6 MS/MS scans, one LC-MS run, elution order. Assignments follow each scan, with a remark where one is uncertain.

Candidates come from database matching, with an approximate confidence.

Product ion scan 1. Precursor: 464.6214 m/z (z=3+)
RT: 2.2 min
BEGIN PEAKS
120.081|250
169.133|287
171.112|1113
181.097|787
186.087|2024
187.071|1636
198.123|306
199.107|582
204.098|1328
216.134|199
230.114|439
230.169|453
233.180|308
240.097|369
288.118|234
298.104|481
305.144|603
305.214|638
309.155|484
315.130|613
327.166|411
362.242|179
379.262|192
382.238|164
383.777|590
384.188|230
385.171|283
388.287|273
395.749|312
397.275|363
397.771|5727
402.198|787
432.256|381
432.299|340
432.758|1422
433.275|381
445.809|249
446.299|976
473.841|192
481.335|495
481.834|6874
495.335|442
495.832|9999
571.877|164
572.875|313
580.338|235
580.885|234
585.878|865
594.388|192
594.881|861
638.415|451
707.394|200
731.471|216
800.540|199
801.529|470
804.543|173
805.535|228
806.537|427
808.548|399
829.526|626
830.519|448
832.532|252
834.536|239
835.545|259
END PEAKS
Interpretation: [TMTpro]-GK[TMTpro]PVPTQG
Estimated confidence: confident
Elemental formula: C50[13C]14H108N12[15N]4O17
Mass error: -0.4 ppm
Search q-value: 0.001
Protein match: 2',3'-cyclic-nucleotide 3'-phosphodiesterase (CNP, P09543)
Residues: 401-408
Termini: one end was not made by the enzyme
Residues whose order the peaks leave open: G1-K2, Q7-G8
Ions assigned:
BEGIN PEAKS
120.081|250 "none"
169.133|287 "none"
171.112|1113 "int(PT-CO)"
181.097|787 "int(PT-H2O)"
186.087|2024 "y2-H2O"
187.071|1636 "y2-NH3"
198.123|306 "none"
199.107|582 "int(PT)"
204.098|1328 "y2"
216.134|199 "none"
230.114|439 "int(TQ)"
230.169|453 "none"
233.180|308 "none"
240.097|369 "none"
288.118|234 "y3-NH3"
298.104|481 "none"
305.144|603 "y3"
305.214|638 "tag ion"
309.155|484 "int(PTQ-H2O)"
315.130|613 "none"
327.166|411 "int(PTQ)"
362.242|179 "none"
379.262|192 "none"
382.238|164 "none"
383.777|590 "none"
384.188|230 "y4-H2O"
385.171|283 "y4-NH3"
388.287|273 "none"
395.749|312 "none"
397.275|363 "none"
397.771|5727 "b2^2"
402.198|787 "y4"
432.256|381 "none"
432.299|340 "none"
432.758|1422 "none"
433.275|381 "none"
445.809|249 "none"
446.299|976 "b3^2"
473.841|192 "none"
481.335|495 "none"
481.834|6874 "none"
495.335|442 "none"
495.832|9999 "b4^2"
571.877|164 "none"
572.875|313 "none"
580.338|235 "none"
580.885|234 "none"
585.878|865 "b6-H2O^2"
594.388|192 "none"
594.881|861 "b6^2"
638.415|451 "none"
707.394|200 "none"
731.471|216 "none"
800.540|199 "none"
801.529|470 "none"
804.543|173 "none"
805.535|228 "none"
806.537|427 "none"
808.548|399 "none"
829.526|626 "none"
830.519|448 "none"
832.532|252 "none"
834.536|239 "none"
835.545|259 "none"
END PEAKS

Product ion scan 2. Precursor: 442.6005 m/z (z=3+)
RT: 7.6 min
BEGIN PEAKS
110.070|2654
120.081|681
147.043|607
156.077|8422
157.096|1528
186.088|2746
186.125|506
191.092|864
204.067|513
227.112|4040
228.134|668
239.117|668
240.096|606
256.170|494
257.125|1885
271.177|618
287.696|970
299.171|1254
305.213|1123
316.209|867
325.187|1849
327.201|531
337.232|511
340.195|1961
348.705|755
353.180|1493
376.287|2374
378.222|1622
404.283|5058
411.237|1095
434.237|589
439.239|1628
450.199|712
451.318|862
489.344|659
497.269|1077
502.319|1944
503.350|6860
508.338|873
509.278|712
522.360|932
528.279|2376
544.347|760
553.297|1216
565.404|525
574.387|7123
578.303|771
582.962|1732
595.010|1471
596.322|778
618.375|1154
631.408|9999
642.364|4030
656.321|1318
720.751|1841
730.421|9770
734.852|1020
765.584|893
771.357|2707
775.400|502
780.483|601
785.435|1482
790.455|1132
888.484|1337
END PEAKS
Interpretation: [TMTpro]-VVAGVANALAH
Estimated confidence: confident
Elemental formula: C53[13C]7H101N15[15N]2O16
Mass error: +0.7 ppm
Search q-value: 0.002
Termini: one end was not made by the enzyme
Residues whose order the peaks leave open: A6-N7
Ions assigned:
BEGIN PEAKS
110.070|2654 "immonium H"
120.081|681 "none"
147.043|607 "none"
156.077|8422 "y1"
157.096|1528 "int(GV)"
186.088|2746 "int(AN)"
186.125|506 "none"
191.092|864 "none"
204.067|513 "none"
227.112|4040 "y2"
228.134|668 "int(VAG)"
239.117|668 "none"
240.096|606 "none"
256.170|494 "none"
257.125|1885 "int(ANA)"
271.177|618 "none"
287.696|970 "none"
299.171|1254 "int(NAL)"
305.213|1123 "tag ion"
316.209|867 "none"
325.187|1849 "none"
327.201|531 "int(VAGV)"
337.232|511 "none"
340.195|1961 "y3"
348.705|755 "none"
353.180|1493 "none"
376.287|2374 "a1"
378.222|1622 "none"
404.283|5058 "b1"
411.237|1095 "y4"
434.237|589 "none"
439.239|1628 "none"
450.199|712 "none"
451.318|862 "none"
489.344|659 "none"
497.269|1077 "none"
502.319|1944 "none"
503.350|6860 "b2"
508.338|873 "none"
509.278|712 "none"
522.360|932 "none"
528.279|2376 "none"
544.347|760 "none"
553.297|1216 "none"
565.404|525 "none"
574.387|7123 "b3"
578.303|771 "none"
582.962|1732 "none"
595.010|1471 "none"
596.322|778 "y6"
618.375|1154 "none"
631.408|9999 "b4"
642.364|4030 "none"
656.321|1318 "none"
720.751|1841 "none"
730.421|9770 "none"
734.852|1020 "none"
765.584|893 "none"
771.357|2707 "none"
775.400|502 "none"
780.483|601 "none"
785.435|1482 "none"
790.455|1132 "none"
888.484|1337 "none"
END PEAKS

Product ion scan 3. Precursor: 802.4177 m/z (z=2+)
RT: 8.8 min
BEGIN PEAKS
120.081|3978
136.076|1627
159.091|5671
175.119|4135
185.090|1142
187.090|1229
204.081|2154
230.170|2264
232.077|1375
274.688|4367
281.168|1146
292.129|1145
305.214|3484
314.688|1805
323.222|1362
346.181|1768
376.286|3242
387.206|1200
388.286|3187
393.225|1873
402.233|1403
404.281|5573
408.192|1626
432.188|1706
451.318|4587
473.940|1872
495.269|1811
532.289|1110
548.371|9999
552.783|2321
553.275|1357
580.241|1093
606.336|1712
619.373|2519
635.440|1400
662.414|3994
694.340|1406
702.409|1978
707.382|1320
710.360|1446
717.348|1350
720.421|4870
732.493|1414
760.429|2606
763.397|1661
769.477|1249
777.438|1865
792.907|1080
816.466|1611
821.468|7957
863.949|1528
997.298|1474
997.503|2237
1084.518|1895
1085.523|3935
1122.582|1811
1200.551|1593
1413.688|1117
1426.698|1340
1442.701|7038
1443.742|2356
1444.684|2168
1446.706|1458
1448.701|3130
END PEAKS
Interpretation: [TMTpro]-VDSWTPFYQR picked at isotope +1
Estimated confidence: tentative
Ions assigned:
BEGIN PEAKS
120.081|3978 "immonium F"
136.076|1627 "immonium Y"
159.091|5671 "immonium W"
175.119|4135 "y1"
185.090|1142 "none"
187.090|1229 "none"
204.081|2154 "none"
230.170|2264 "none"
232.077|1375 "none"
274.688|4367 "none"
281.168|1146 "none"
292.129|1145 "none"
305.214|3484 "tag ion"
314.688|1805 "none"
323.222|1362 "none"
346.181|1768 "none"
376.286|3242 "a1"
387.206|1200 "none"
388.286|3187 "none"
393.225|1873 "none"
402.233|1403 "none"
404.281|5573 "b1"
408.192|1626 "int(PFY)"
432.188|1706 "none"
451.318|4587 "none"
473.940|1872 "none"
495.269|1811 "none"
532.289|1110 "none"
548.371|9999 "none"
552.783|2321 "none"
553.275|1357 "none"
580.241|1093 "none"
606.336|1712 "b3"
619.373|2519 "none"
635.440|1400 "none"
662.414|3994 "none"
694.340|1406 "none"
702.409|1978 "none"
707.382|1320 "none"
710.360|1446 "y5"
717.348|1350 "none"
720.421|4870 "none"
732.493|1414 "none"
760.429|2606 "none"
763.397|1661 "none"
769.477|1249 "none"
777.438|1865 "none"
792.907|1080 "prec-H2O^2"
816.466|1611 "none"
821.468|7957 "none"
863.949|1528 "none"
997.298|1474 "none"
997.503|2237 "none"
1084.518|1895 "y8"
1085.523|3935 "y8 isotope"
1122.582|1811 "none"
1200.551|1593 "none"
1413.688|1117 "none"
1426.698|1340 "none"
1442.701|7038 "none"
1443.742|2356 "none"
1444.684|2168 "none"
1446.706|1458 "none"
1448.701|3130 "none"
END PEAKS

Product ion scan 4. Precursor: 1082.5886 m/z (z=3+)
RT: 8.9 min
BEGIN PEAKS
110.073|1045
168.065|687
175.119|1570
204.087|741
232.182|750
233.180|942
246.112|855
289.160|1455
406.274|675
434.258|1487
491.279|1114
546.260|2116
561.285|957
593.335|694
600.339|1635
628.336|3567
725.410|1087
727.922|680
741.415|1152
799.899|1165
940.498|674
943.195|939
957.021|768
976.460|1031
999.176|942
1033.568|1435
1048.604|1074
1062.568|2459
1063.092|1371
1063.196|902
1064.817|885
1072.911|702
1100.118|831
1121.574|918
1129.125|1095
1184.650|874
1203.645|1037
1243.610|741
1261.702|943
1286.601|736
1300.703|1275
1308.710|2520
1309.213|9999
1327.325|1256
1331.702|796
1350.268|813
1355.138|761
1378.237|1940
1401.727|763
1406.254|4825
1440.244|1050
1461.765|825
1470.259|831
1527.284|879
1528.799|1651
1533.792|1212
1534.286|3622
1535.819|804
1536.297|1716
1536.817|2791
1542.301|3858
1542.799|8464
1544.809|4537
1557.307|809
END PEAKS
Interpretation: [TMTpro]-EGHPVYPQLRPGYIPIPVLHEGAENR picked at isotope +3
Estimated confidence: fairly confident
Elemental formula: C142[13C]7H229N39[15N]2O40
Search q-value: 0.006
Protein match: BAG family molecular chaperone regulator 3 (BAG3, O95817)
Residues: 81-106
Residues whose order the peaks leave open: P4-R10, P11-I14, P15-I16, P17-E21, G22-E24
Ions assigned:
BEGIN PEAKS
110.073|1045 "immonium H"
168.065|687 "none"
175.119|1570 "y1"
204.087|741 "none"
232.182|750 "none"
233.180|942 "none"
246.112|855 "none"
289.160|1455 "y2"
406.274|675 "none"
434.258|1487 "b1"
491.279|1114 "b2"
546.260|2116 "y5"
561.285|957 "y10^2"
593.335|694 "none"
600.339|1635 "a3"
628.336|3567 "b3"
725.410|1087 "none"
727.922|680 "none"
741.415|1152 "b10^2"
799.899|1165 "none"
940.498|674 "none"
943.195|939 "none"
957.021|768 "none"
976.460|1031 "none"
999.176|942 "none"
1033.568|1435 "none"
1048.604|1074 "none"
1062.568|2459 "none"
1063.092|1371 "none"
1063.196|902 "none"
1064.817|885 "none"
1072.911|702 "none"
1100.118|831 "none"
1121.574|918 "y10"
1129.125|1095 "none"
1184.650|874 "none"
1203.645|1037 "none"
1243.610|741 "none"
1261.702|943 "none"
1286.601|736 "none"
1300.703|1275 "none"
1308.710|2520 "b9-NH3"
1309.213|9999 "none"
1327.325|1256 "none"
1331.702|796 "y12"
1350.268|813 "none"
1355.138|761 "none"
1378.237|1940 "none"
1401.727|763 "none"
1406.254|4825 "none"
1440.244|1050 "none"
1461.765|825 "none"
1470.259|831 "none"
1527.284|879 "none"
1528.799|1651 "none"
1533.792|1212 "none"
1534.286|3622 "none"
1535.819|804 "none"
1536.297|1716 "none"
1536.817|2791 "none"
1542.301|3858 "none"
1542.799|8464 "none"
1544.809|4537 "none"
1557.307|809 "none"
END PEAKS

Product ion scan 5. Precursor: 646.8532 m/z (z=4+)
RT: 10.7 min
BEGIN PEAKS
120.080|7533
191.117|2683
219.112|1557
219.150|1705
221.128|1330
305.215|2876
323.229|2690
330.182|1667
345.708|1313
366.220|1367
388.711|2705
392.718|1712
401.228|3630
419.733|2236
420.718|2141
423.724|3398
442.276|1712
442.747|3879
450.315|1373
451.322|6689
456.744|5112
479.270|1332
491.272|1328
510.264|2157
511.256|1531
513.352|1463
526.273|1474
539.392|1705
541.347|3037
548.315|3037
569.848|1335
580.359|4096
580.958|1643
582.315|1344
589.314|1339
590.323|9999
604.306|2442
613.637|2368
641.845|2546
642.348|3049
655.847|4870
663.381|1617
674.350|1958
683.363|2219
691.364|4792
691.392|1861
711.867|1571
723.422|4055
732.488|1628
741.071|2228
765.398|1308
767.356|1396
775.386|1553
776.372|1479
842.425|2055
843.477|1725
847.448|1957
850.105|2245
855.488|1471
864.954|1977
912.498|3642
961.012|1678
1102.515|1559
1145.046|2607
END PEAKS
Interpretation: [TMTpro]-HVQDQPLGMAFVTFQEK[TMTpro] picked at isotope +1
Estimated confidence: confident
Elemental formula: C105[13C]14H185N25[15N]4O32S
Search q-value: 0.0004
Protein match: Mechanosensitive cation channel TMEM63A (TMEM63A, O94886)
Residues: 341-357
Residues whose order the peaks leave open: Q3-D4, P6-G8, F11-T13, F14-Q15
Ions assigned:
BEGIN PEAKS
120.080|7533 "immonium F"
191.117|2683 "int(AF-CO)"
219.112|1557 "int(AF)"
219.150|1705 "none"
221.128|1330 "none"
305.215|2876 "tag ion"
323.229|2690 "none"
330.182|1667 "none"
345.708|1313 "y3-H2O^2"
366.220|1367 "none"
388.711|2705 "none"
392.718|1712 "b4^2"
401.228|3630 "none"
419.733|2236 "y4-NH3^2"
420.718|2141 "none"
423.724|3398 "none"
442.276|1712 "b1"
442.747|3879 "none"
450.315|1373 "none"
451.322|6689 "y1"
456.744|5112 "b5^2"
479.270|1332 "none"
491.272|1328 "none"
510.264|2157 "none"
511.256|1531 "none"
513.352|1463 "a2"
526.273|1474 "none"
539.392|1705 "none"
541.347|3037 "b2"
548.315|3037 "none"
569.848|1335 "none"
580.359|4096 "y2"
580.958|1643 "none"
582.315|1344 "none"
589.314|1339 "none"
590.323|9999 "b8^2"
604.306|2442 "none"
613.637|2368 "none"
641.845|2546 "none"
642.348|3049 "prec-NH3^4"
655.847|4870 "b9^2"
663.381|1617 "none"
674.350|1958 "none"
683.363|2219 "none"
691.364|4792 "b10^2"
691.392|1861 "y3-NH3"
711.867|1571 "none"
723.422|4055 "none"
732.488|1628 "none"
741.071|2228 "none"
765.398|1308 "none"
767.356|1396 "none"
775.386|1553 "none"
776.372|1479 "none"
842.425|2055 "none"
843.477|1725 "none"
847.448|1957 "none"
850.105|2245 "none"
855.488|1471 "y4"
864.954|1977 "b13^2"
912.498|3642 "b5"
961.012|1678 "none"
1102.515|1559 "none"
1145.046|2607 "none"
END PEAKS

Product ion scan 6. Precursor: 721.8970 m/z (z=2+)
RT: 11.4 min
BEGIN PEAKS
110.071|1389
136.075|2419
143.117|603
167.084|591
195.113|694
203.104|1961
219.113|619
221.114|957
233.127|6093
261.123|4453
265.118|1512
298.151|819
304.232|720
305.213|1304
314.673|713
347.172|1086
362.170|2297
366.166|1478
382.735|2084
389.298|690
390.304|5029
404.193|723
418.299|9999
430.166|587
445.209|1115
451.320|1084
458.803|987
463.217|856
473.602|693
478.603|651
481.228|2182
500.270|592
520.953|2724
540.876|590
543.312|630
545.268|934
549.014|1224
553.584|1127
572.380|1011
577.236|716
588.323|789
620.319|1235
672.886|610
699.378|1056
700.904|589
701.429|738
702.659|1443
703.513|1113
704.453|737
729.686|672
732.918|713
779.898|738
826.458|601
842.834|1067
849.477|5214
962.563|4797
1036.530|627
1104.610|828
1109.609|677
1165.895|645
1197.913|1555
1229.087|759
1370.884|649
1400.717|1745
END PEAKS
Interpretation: [TMTpro]-LPGGYGLPYTT
Estimated confidence: confident
Elemental formula: C62[13C]7H104N12[15N]2O19
Mass error: +1.2 ppm
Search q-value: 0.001
Protein match: Elastin (ELN, P15502)
Residues: 213-223
Termini: one end was not made by the enzyme
Residues whose order the peaks leave open: P2-G6, P8-Y9
Ions assigned:
BEGIN PEAKS
110.071|1389 "none"
136.075|2419 "immonium Y"
143.117|603 "none"
167.084|591 "none"
195.113|694 "none"
203.104|1961 "y2-H2O"
219.113|619 "none"
221.114|957 "y2"
233.127|6093 "none"
261.123|4453 "none"
265.118|1512 "none"
298.151|819 "none"
304.232|720 "none"
305.213|1304 "tag ion"
314.673|713 "none"
347.172|1086 "none"
362.170|2297 "int(PYT)"
366.166|1478 "y3-H2O"
382.735|2084 "none"
389.298|690 "none"
390.304|5029 "a1"
404.193|723 "none"
418.299|9999 "b1"
430.166|587 "none"
445.209|1115 "none"
451.320|1084 "none"
458.803|987 "none"
463.217|856 "y4-H2O"
473.602|693 "none"
478.603|651 "none"
481.228|2182 "y4"
500.270|592 "none"
520.953|2724 "none"
540.876|590 "none"
543.312|630 "none"
545.268|934 "int(PGGYGL)"
549.014|1224 "none"
553.584|1127 "none"
572.380|1011 "none"
577.236|716 "none"
588.323|789 "none"
620.319|1235 "none"
672.886|610 "none"
699.378|1056 "none"
700.904|589 "none"
701.429|738 "none"
702.659|1443 "none"
703.513|1113 "none"
704.453|737 "none"
729.686|672 "none"
732.918|713 "none"
779.898|738 "none"
826.458|601 "none"
842.834|1067 "none"
849.477|5214 "b6"
962.563|4797 "b7"
1036.530|627 "none"
1104.610|828 "none"
1109.609|677 "none"
1165.895|645 "none"
1197.913|1555 "none"
1229.087|759 "none"
1370.884|649 "none"
1400.717|1745 "none"
END PEAKS

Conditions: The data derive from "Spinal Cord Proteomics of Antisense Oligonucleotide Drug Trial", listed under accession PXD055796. The sample under study is from Homo sapiens. The sample: run type: fraction series; material: spinal cord tissue; extract: high-pH reversed-phase peptide fraction; fraction: 05. Digestion of the proteins employed trypsin. Instrument: Orbitrap Astral (fragmentation by HCD).